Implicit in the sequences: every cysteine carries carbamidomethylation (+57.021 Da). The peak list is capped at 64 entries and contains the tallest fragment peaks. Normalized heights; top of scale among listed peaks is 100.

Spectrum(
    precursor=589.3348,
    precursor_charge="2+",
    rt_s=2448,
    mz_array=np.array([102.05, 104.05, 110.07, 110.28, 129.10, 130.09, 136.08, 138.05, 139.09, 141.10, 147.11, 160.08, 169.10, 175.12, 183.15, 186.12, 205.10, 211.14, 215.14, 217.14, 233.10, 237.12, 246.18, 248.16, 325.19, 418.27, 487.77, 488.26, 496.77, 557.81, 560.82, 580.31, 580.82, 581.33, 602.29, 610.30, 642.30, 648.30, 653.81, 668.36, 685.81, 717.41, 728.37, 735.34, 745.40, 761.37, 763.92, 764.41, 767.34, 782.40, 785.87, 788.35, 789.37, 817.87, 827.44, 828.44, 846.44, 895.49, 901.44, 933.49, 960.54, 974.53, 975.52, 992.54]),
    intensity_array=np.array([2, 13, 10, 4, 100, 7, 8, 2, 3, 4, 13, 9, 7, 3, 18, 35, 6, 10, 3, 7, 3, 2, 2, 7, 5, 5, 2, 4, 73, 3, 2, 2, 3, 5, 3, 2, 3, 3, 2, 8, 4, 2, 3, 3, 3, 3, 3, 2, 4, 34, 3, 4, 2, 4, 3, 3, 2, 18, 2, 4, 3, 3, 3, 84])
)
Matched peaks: 129.10 [y1-H2O+]; 130.09 [y1-NH3+]; 136.08 [imm. Y]; 147.11 [y1+]; 169.10 [b2-NH3+]; 183.15 [int. PL-CO]; 186.12 [b2+]; 211.14 [int. PL]; 215.14 [int. LT]; 248.16 [y2+]; 325.19 [int. PLN]; 418.27 [y4+]; 487.77 [y9-H2O++]; 488.26 [y9-NH3++]; 496.77 [y9++]; 560.82 [y10++]; 580.31 [b6-NH3+]; 580.82 [precursor-NH3++]; 581.33 [y5+]; 668.36 [y6+]; 782.40 [y7+]; 895.49 [y8+]; 974.53 [y9-H2O+]; 975.52 [y9-NH3+]; 992.54 [y9+]
Interpretation: GKPLNSYGLTK
ID confidence: very strong
Mods: none
Elemental formula: C53H88N14O16
Theoretical neutral mass: 1176.6503 Da
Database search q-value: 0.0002
Observed mass: 1176.655 Da
Order not shown by the fragments: G8-L9

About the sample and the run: Enzyme used for proteolysis: trypsin. MS/MS on Orbitrap Exploris 480, fragmentation by HCD.